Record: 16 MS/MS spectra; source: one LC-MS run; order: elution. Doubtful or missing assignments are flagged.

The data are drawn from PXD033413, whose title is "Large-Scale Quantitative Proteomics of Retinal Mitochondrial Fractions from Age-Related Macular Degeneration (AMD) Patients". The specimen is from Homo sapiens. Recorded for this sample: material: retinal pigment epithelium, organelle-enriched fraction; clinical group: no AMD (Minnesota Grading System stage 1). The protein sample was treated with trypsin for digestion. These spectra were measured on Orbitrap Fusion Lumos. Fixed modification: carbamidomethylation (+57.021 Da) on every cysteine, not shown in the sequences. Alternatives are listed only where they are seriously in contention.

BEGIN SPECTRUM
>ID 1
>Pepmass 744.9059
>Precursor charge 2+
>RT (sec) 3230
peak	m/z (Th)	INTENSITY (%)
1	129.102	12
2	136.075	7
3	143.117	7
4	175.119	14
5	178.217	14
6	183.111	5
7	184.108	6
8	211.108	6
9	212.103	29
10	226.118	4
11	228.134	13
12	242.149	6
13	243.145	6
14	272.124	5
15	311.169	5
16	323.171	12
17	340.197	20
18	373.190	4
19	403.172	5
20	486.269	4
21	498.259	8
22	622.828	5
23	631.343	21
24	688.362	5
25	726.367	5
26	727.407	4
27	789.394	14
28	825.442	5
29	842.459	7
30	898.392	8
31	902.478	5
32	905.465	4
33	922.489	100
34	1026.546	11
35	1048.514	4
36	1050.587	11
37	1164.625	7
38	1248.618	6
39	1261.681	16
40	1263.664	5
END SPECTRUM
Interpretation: LNPNKPVVEWHR (firm, 99%)
Molecular formula: C68H105N21O17
Monoisotopic mass: 1487.7997 Da
Bonds covered: 9 of 11
Taxon: Homo sapiens
Termini: one end was not made by the enzyme
Peaks accounted for: 175.119 [y1]; 184.108 [internal NP-CO]; 211.108 [b2-NH3]; 212.103 [internal NP]; 228.134 [b2]; 243.145 [internal NK]; 340.197 [internal PNK]; 498.259 [y3]; 622.828 [y10-NH3 2+]; 631.343 [y10 2+]; 688.362 [y11 2+]; 726.367 [y5]; 825.442 [y6]; 905.465 [y7-NH3]; 922.489 [y7]; 1050.587 [y8]; 1164.625 [y9]; 1261.681 [y10]

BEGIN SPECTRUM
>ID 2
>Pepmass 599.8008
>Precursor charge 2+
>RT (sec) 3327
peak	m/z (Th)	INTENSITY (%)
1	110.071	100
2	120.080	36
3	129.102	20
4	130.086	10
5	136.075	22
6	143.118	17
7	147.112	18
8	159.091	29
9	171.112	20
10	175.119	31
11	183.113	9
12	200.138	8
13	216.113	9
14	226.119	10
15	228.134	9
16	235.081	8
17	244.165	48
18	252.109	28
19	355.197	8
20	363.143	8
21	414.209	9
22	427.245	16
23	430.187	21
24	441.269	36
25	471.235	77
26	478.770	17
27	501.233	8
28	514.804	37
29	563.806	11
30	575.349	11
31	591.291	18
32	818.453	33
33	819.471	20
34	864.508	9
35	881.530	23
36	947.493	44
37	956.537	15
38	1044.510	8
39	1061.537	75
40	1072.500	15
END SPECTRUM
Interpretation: HNEGWSSLLR (firm, 99%)
Molecular formula: C52H79N17O16
Monoisotopic mass: 1197.5891 Da
Bonds covered: 5 of 9
Taxon: Homo sapiens
Termini: one end was not made by the enzyme
Peaks accounted for: 110.071 [imm H]; 159.091 [imm W]; 175.119 [y1]; 235.081 [b2-NH3]; 252.109 [b2]; 363.143 [b3-H2O]; 575.349 [y5]; 591.291 [p-NH3 2+]; 818.453 [y7]; 947.493 [y8]; 1044.510 [y9-NH3]; 1061.537 [y9]

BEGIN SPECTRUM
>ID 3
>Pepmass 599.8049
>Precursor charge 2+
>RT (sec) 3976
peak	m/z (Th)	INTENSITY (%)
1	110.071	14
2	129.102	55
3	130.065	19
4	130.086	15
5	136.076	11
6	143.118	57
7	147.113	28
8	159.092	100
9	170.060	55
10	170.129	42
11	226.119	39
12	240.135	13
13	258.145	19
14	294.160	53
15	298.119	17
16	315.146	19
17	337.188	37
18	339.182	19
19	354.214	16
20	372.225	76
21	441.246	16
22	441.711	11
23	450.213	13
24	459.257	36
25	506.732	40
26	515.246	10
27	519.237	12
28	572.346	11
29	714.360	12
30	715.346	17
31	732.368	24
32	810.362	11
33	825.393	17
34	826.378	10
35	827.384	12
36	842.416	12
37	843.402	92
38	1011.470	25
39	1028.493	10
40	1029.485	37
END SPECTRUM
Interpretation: no confident match

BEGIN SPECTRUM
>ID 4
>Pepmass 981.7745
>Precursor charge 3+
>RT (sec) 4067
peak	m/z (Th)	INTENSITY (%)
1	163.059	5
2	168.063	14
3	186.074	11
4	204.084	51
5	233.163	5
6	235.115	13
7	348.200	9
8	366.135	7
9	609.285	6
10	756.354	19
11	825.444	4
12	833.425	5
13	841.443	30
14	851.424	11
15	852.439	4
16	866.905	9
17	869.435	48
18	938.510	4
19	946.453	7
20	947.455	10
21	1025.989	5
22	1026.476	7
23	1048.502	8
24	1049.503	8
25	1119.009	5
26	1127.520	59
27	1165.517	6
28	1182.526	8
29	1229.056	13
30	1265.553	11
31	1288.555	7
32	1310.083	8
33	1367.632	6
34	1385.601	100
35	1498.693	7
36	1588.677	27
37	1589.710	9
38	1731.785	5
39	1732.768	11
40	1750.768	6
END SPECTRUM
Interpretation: HFVEYDGTTSFFVSDYTEVDNNVTR at M+1 (speculative, 25%)
Peaks accounted for: 756.354 [y13 2+]; 946.453 [y8]; 947.455 [y8 isotope]; 1732.768 [b15]

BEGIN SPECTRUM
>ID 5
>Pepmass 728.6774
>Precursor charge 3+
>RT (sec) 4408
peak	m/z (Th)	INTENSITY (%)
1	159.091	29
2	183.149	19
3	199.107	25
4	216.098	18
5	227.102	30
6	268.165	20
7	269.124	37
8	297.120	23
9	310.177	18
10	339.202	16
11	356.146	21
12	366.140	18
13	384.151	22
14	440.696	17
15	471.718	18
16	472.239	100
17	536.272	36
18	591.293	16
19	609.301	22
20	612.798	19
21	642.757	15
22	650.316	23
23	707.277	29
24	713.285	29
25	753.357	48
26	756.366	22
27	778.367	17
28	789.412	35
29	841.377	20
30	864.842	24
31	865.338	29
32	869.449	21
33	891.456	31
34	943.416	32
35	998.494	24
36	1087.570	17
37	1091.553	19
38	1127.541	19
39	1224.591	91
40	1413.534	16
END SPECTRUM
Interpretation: QGGASQSDKTPEELFHPLGAD (good, 90%)
Molecular formula: C93H142N26O35
Monoisotopic mass: 2183.0131 Da
Bonds covered: 7 of 20
Taxon: Homo sapiens
Termini: one end was not made by the enzyme
Peaks accounted for: 199.107 [internal TP]; 216.098 [internal SQ]; 227.102 [internal PE]; 268.165 [internal PLG]; 297.120 [b4-NH3]; 339.202 [internal PLGA]; 356.146 [internal PEE]; 384.151 [b5-NH3]; 471.718 [b10-H2O 2+]; 472.239 [y5]; 591.293 [y6-H2O]; 609.301 [y6]; 612.798 [y11 2+]; 713.285 [b8-H2O]; 753.357 [internal PEELFH]; 756.366 [y7]; 841.377 [b9-H2O]; 869.449 [y8]; 943.416 [b10-NH3]; 998.494 [y9]; 1127.541 [y10]; 1224.591 [y11]

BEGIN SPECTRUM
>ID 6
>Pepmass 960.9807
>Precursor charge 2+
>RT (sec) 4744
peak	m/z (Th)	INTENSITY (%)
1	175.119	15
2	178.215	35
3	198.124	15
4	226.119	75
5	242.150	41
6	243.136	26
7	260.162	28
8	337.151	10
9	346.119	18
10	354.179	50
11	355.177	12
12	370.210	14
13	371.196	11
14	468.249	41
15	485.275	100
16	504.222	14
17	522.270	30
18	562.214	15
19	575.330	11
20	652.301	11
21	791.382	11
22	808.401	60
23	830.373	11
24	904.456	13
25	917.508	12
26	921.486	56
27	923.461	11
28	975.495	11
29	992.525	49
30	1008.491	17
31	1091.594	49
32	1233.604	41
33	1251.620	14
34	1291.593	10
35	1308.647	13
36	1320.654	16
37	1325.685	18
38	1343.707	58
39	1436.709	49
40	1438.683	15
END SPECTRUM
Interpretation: GVDHLTNAIAVCGQPQQL (firm, 99%)
Molecular formula: C81H133N25O27S
Monoisotopic mass: 1919.9523 Da
Bonds covered: 9 of 17
Taxon: Homo sapiens
Termini: one end was not made by the enzyme
Peaks accounted for: 198.124 [internal QP-CO]; 226.119 [internal QP]; 242.150 [y2-H2O]; 243.136 [y2-NH3]; 260.162 [y2]; 346.119 [internal CGQ]; 354.179 [internal QPQ]; 370.210 [y3-H2O]; 371.196 [y3-NH3]; 468.249 [y4-NH3]; 485.275 [y4]; 522.270 [b5]; 791.382 [b8-NH3]; 808.401 [b8]; 904.456 [b9-NH3]; 921.486 [b9]; 975.495 [b10-NH3]; 992.525 [b10]; 1091.594 [b11]; 1233.604 [b12-H2O]; 1251.620 [b12]; 1308.647 [b13]; 1436.709 [b14]

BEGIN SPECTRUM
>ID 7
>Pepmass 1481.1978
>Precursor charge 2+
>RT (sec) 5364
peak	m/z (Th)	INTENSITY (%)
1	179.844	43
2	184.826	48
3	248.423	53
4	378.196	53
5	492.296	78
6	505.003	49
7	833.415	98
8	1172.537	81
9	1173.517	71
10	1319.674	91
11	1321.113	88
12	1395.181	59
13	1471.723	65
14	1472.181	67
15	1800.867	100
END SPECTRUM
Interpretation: TAFPSLPDTDDHKTDNTGTLPEDVAFR at M+1 (tentative, 60%)
Peaks accounted for: 492.296 [y4]; 833.415 [y7]; 1172.537 [y21 2+]; 1319.674 [y12]; 1321.113 [y24 2+]; 1472.181 [p-NH3 2+]; 1800.867 [y16]

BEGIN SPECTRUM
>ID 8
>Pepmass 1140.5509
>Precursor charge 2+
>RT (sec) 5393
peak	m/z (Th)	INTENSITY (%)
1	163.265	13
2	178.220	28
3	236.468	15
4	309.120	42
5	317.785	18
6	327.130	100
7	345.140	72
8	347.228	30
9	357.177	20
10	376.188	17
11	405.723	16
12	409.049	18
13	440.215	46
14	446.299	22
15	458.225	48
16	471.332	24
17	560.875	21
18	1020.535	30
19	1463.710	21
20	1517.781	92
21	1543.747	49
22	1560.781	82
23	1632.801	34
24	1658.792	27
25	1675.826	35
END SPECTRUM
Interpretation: ESQLFDPSDLQDTSNR(cit)VTVK (good, 90%)
Molecular formula: C96H154N26O38
Monoisotopic mass: 2279.0917 Da
Bonds covered: 8 of 19
Taxon: Homo sapiens
Peaks accounted for: 327.130 [b3-H2O]; 345.140 [b3]; 347.228 [y3]; 357.177 [internal DLQ]; 376.188 [internal LFD]; 440.215 [b4-H2O]; 446.299 [y4]; 458.225 [b4]; 1020.535 [y9]; 1463.710 [y13]; 1543.747 [y14-NH3]; 1560.781 [y14]; 1658.792 [y15-NH3]; 1675.826 [y15]

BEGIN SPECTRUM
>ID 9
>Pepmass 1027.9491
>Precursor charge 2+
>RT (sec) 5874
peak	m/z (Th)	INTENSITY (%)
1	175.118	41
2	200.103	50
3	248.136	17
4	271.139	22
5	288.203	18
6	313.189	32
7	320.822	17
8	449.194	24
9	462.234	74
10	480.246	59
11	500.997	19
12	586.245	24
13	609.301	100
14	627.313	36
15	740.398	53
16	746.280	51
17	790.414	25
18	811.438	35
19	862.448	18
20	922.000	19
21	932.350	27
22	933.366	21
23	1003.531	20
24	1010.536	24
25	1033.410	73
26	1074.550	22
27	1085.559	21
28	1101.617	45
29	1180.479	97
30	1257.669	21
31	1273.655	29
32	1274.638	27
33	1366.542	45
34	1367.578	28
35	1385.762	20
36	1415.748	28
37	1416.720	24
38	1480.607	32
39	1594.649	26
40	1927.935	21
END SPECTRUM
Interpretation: LAQFNNWFTWCHNCR at M+1 (firm, 99%)
Molecular formula: C92H124N28O23S2
Monoisotopic mass: 2052.8836 Da
Bonds covered: 11 of 14
Taxon: Homo sapiens
Peaks accounted for: 175.118 [y1]; 313.189 [b3]; 449.194 [y3]; 586.245 [y4]; 746.280 [y5]; 932.350 [y6]; 1033.410 [y7]; 1180.479 [y8]; 1366.542 [y9]; 1480.607 [y10]; 1594.649 [y11]

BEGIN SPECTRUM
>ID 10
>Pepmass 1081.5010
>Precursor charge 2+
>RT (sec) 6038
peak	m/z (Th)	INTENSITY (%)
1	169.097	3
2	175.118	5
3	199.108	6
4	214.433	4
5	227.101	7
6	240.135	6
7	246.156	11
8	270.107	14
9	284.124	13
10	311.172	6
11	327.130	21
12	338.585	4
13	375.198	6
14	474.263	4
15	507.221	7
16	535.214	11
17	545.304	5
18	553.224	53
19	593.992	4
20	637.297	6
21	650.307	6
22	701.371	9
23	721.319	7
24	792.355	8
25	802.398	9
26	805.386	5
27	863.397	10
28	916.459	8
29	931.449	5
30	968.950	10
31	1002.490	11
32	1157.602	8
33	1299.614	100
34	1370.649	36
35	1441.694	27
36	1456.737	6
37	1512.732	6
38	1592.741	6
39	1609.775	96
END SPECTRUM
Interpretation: EPGPDGPAASGPAAIREGWFR, carrying an aluminium ion in place of three protons (+23.958 Da) at an undetermined site (speculative, 30%); EPGPGDPAASGPAAIREGWFR plus an aluminium ion in place of three protons (+23.958 Da), site not determined (speculative, 10%)
The peaks leave doubt about the order of one residue pair.
Peaks accounted for, taking the likeliest candidate: 169.097 [internal PA]; 175.118 [y1]; 199.108 [a2]; 227.101 [b2]; 240.135 [internal PAA]; 270.107 [internal GPD]; 284.124 [b3]; 327.130 [internal GPDG]; 535.214 [b6-H2O]; 553.224 [b6]; 721.319 [b8]; 792.355 [b9]; 805.386 [y15 2+]; 931.449 [y18-NH3 2+]; 1370.649 [y12]; 1441.694 [y13]; 1512.732 [y14]; 1592.741 [y15-NH3]; 1609.775 [y15]

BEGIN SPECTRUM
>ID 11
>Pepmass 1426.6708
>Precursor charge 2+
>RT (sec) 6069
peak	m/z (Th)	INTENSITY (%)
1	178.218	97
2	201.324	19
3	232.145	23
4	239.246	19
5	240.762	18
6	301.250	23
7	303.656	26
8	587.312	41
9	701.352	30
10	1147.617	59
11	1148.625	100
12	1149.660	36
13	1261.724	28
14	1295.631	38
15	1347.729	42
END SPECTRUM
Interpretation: FDSASSSYYLDMHSLPHVINPVESR at M+1 (tentative, 60%)
Peaks accounted for: 587.312 [y5]; 701.352 [y6]; 1147.617 [y10]; 1148.625 [y10 isotope]; 1347.729 [y12]

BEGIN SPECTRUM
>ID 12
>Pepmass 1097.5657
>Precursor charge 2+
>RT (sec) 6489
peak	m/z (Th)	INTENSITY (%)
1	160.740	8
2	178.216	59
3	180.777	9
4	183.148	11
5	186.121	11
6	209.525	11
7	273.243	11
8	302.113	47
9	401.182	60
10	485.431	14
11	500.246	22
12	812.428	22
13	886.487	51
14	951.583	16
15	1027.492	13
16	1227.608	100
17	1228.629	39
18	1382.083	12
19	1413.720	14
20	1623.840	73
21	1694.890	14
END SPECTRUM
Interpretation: DWVVAPISVPEN(deam)GKGPFPQR (good, 90%)
Molecular formula: C101H152N26O29
Monoisotopic mass: 2193.1219 Da
Bonds covered: 7 of 19
Taxon: Homo sapiens
Peaks accounted for: 302.113 [b2]; 401.182 [b3]; 500.246 [b4]; 812.428 [y15 2+]; 886.487 [y8]; 1227.608 [y11]; 1413.720 [y13]; 1623.840 [y15]; 1694.890 [y16]

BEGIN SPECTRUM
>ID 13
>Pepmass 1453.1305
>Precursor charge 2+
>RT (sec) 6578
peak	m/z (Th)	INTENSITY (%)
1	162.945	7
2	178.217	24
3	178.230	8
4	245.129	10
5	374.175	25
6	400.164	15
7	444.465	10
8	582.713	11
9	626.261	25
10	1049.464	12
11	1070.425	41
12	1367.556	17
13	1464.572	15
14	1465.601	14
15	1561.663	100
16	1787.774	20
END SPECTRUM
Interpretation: LMELMTPAACPEPPPEAPTEDDHDEL (tentative, 60%)
Peaks accounted for: 245.129 [b2]; 374.175 [b3]; 400.164 [internal PAAC]; 626.261 [internal PAACPE]; 1070.425 [y9]; 1367.556 [y12]; 1561.663 [y14]; 1787.774 [y16]

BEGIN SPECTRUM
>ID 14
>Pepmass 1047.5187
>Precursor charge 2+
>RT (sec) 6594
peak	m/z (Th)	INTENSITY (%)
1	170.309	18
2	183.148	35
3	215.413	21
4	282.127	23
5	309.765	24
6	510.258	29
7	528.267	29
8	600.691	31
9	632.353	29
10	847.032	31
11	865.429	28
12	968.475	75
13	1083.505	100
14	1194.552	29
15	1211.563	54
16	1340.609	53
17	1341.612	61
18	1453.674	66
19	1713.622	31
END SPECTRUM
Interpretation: SPITELLEQN(deam)GGYGSATLSR (good, 90%)
Molecular formula: C89H144N24O34
Monoisotopic mass: 2093.0277 Da
Bonds covered: 6 of 19
Taxon: Homo sapiens
Peaks accounted for: 510.258 [b5-H2O]; 528.267 [b5]; 968.475 [y10]; 1083.505 [y11]; 1194.552 [y12-NH3]; 1211.563 [y12]; 1340.609 [y13]; 1341.612 [y13 isotope]; 1453.674 [y14]

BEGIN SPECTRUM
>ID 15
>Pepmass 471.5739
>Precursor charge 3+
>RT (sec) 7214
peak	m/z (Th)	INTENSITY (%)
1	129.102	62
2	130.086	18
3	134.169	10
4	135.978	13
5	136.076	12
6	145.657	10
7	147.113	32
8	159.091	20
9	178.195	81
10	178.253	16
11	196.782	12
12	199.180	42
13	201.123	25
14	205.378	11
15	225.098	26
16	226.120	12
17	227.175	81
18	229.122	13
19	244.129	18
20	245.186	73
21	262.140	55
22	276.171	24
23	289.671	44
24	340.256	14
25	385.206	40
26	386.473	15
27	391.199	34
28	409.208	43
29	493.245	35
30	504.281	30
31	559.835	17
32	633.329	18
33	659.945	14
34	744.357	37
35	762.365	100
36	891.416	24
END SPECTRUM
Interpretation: FKDIFQ(-nh3)EIFDK (fair, 70%)
Peaks accounted for: 129.102 [y1-H2O]; 130.086 [y1-NH3]; 147.113 [y1]; 244.129 [y2-H2O]; 262.140 [y2]; 276.171 [b2]; 391.199 [b3]; 409.208 [y3]; 504.281 [b4]; 633.329 [y10 2+]; 762.365 [y6]; 891.416 [b7]

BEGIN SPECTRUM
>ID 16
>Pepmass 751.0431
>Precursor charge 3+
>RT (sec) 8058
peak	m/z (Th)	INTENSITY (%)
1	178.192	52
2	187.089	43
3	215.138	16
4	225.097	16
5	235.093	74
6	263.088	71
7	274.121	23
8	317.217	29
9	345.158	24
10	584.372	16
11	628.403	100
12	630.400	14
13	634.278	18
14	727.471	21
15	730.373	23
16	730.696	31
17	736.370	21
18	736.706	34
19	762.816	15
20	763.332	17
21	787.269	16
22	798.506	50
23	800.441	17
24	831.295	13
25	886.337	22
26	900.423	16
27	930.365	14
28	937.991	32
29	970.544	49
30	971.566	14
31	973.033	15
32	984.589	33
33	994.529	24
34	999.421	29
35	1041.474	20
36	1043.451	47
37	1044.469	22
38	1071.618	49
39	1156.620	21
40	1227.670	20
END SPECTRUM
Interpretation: MMITSQDVLHSWAVPTLGLK, carrying an aluminium ion in place of three protons (+23.958 Da) at an undetermined site (good, 90%)
Taxon: Homo sapiens
Peaks accounted for: 215.138 [internal IT]; 225.097 [internal HS]; 235.093 [a2]; 263.088 [b2]; 274.121 [internal SW]; 317.217 [y3]; 345.158 [internal SWA]; 628.403 [y6]; 634.278 [b11 2+]; 727.471 [y7]; 798.506 [y8]; 831.295 [b7]; 930.365 [b8]; 984.589 [y9]; 1043.451 [b9]; 1071.618 [y10]